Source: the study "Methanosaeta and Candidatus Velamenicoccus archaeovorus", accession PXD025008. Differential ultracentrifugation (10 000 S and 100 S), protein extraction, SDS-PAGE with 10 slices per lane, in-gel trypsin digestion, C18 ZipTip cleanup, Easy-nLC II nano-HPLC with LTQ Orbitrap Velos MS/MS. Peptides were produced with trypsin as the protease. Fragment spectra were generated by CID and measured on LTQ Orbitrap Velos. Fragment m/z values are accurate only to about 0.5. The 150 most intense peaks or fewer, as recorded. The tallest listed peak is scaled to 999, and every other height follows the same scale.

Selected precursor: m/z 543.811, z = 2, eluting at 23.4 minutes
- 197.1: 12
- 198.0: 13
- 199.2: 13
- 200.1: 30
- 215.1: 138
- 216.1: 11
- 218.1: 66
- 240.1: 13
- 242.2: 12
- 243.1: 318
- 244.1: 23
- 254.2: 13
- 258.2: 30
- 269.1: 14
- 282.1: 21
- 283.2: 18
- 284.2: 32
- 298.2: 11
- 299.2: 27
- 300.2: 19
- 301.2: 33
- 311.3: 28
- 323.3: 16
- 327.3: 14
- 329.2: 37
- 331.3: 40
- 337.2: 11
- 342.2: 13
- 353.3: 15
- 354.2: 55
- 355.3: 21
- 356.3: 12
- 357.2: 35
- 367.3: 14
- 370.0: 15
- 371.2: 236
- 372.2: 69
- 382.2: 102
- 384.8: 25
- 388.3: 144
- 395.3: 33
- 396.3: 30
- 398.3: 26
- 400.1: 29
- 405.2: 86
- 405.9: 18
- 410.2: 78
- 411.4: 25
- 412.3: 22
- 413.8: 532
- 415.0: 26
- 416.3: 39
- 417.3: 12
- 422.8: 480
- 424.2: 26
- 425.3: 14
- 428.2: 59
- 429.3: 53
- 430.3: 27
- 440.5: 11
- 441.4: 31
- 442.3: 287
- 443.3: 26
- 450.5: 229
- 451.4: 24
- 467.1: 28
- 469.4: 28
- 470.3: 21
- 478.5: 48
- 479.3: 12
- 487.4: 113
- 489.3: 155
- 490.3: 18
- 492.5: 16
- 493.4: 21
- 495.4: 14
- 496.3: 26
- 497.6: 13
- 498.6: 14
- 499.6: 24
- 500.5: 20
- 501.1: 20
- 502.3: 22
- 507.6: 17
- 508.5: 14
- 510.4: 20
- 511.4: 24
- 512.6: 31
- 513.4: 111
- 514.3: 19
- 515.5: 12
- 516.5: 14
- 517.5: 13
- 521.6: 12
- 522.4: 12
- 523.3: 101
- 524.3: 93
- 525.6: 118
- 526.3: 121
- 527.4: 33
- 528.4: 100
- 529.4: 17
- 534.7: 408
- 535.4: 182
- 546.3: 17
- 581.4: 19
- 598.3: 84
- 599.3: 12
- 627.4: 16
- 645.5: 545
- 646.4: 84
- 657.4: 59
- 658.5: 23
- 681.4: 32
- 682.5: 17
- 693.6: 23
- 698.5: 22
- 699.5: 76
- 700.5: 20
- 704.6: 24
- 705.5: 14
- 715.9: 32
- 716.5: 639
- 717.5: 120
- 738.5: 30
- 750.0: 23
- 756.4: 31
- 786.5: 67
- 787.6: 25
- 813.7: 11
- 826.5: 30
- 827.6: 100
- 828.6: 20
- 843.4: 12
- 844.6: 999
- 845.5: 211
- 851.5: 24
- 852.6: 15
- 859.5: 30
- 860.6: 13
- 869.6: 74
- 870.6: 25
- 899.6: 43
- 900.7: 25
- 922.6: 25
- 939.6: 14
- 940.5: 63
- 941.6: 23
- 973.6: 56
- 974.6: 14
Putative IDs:
1. IEQAVGTGLAK: 0.99
Modifications: none
Formula: C47H83N13O16
Theoretical neutral mass: 1085.6081 Da
Share of listed intensity explained: 67%
Cleavages seen: 9 of 10
Fragment matches: 215.1: a2, 218.1: y2, 243.1: b2, 331.3: y3, 354.2: b3-NH3, 371.2: b3, 372.2: b3 isotope, 388.3: y4, 413.8: y9-H2O 2+, 422.8: y9 2+, 442.3: b4, 443.3: b4 isotope, 487.4: y10 2+, 489.3: y5, 490.3: y5 isotope, 513.4: a5, 523.3: b5-H2O, 528.4: y6-H2O, 529.4: y6-H2O isotope, 534.7: parent-H2O 2+, 598.3: b6, 599.3: b6 isotope, 645.5: y7, 646.4: y7 isotope, 681.4: b7-H2O, 682.5: b7-H2O isotope, 716.5: y8, 717.5: y8 isotope, 738.5: b8-H2O, 756.4: b8, 826.5: y9-H2O, 827.6: y9-NH3, 828.6: y9-NH3 isotope, 844.6: y9, 845.5: y9 isotope, 851.5: b9-H2O, 852.6: b9-H2O isotope, 869.6: b9, 870.6: b9 isotope, 922.6: b10-H2O, 940.5: b10, 941.6: b10 isotope, 973.6: y10, 974.6: y10 isotope